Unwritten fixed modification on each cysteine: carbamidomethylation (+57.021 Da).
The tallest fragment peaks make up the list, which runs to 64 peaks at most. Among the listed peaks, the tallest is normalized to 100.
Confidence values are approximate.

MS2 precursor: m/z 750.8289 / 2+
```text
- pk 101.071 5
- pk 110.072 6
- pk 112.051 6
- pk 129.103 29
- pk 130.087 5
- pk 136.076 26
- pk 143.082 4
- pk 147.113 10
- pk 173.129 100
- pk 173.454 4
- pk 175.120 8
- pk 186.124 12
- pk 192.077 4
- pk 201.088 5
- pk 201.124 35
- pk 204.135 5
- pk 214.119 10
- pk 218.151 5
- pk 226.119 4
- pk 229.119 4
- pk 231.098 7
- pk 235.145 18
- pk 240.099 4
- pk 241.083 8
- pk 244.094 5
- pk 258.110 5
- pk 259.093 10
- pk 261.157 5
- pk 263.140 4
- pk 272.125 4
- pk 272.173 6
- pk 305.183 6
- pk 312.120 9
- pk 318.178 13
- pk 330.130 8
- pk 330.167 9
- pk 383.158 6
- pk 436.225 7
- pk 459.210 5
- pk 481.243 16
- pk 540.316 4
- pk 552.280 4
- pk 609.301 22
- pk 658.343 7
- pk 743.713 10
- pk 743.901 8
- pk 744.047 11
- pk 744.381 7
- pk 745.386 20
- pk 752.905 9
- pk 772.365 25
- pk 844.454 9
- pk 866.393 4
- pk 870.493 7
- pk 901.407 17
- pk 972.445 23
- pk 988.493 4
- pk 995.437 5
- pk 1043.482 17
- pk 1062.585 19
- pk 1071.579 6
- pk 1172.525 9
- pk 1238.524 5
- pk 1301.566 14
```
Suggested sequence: VYNEEEN[+0.9840]SVMTGK, highly likely, 85%
Mods: deamidation on N7
Chemical formula: C62H97N15O26S
Theoretical neutral mass: 1499.6450 Da
Intensity explained: 19%
Backbone bonds with an ion: 7 of 12
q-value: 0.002
Observed mass: 1499.643 Da
Ions assigned:
```text
- pk 101.071 5 "unknown"
- pk 110.072 6 "unknown"
- pk 112.051 6 "unknown"
- pk 129.103 29 "y1-18"
- pk 130.087 5 "y1-17"
- pk 136.076 26 "immonium Y"
- pk 143.082 4 "unknown"
- pk 147.113 10 "y1"
- pk 173.129 100 "unknown"
- pk 173.454 4 "unknown"
- pk 175.120 8 "unknown"
- pk 186.124 12 "y2-18"
- pk 192.077 4 "unknown"
- pk 201.088 5 "unknown"
- pk 201.124 35 "unknown"
- pk 204.135 5 "y2"
- pk 214.119 10 "unknown"
- pk 218.151 5 "unknown"
- pk 226.119 4 "unknown"
- pk 229.119 4 "unknown"
- pk 231.098 7 "unknown"
- pk 235.145 18 "a2"
- pk 240.099 4 "unknown"
- pk 241.083 8 "unknown"
- pk 244.094 5 "unknown"
- pk 258.110 5 "unknown"
- pk 259.093 10 "unknown"
- pk 261.157 5 "unknown"
- pk 263.140 4 "b2"
- pk 272.125 4 "unknown"
- pk 272.173 6 "unknown"
- pk 305.183 6 "y3"
- pk 312.120 9 "unknown"
- pk 318.178 13 "unknown"
- pk 330.130 8 "unknown"
- pk 330.167 9 "unknown"
- pk 383.158 6 "unknown"
- pk 436.225 7 "y4"
- pk 459.210 5 "unknown"
- pk 481.243 16 "unknown"
- pk 540.316 4 "unknown"
- pk 552.280 4 "unknown"
- pk 609.301 22 "unknown"
- pk 658.343 7 "unknown"
- pk 743.713 10 "unknown"
- pk 743.901 8 "unknown"
- pk 744.047 11 "unknown"
- pk 744.381 7 "unknown"
- pk 745.386 20 "unknown"
- pk 752.905 9 "unknown"
- pk 772.365 25 "unknown"
- pk 844.454 9 "unknown"
- pk 866.393 4 "y8"
- pk 870.493 7 "unknown"
- pk 901.407 17 "unknown"
- pk 972.445 23 "unknown"
- pk 988.493 4 "unknown"
- pk 995.437 5 "y9"
- pk 1043.482 17 "unknown"
- pk 1062.585 19 "unknown"
- pk 1071.579 6 "unknown"
- pk 1172.525 9 "unknown"
- pk 1238.524 5 "y11"
- pk 1301.566 14 "unknown"
```

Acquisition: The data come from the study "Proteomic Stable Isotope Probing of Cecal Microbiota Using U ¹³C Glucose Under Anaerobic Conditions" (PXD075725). Conditions of this sample: organism: mouse cecal microbiota; treatment: 100% U-13C glucose labelling; medium: deoxygenated M9 medium with 0.3 g/L sodium thioglycolate; setting: anaerobic incubation. Enzymatic digestion was performed using trypsin. Instrument: Orbitrap Fusion Lumos, HCD.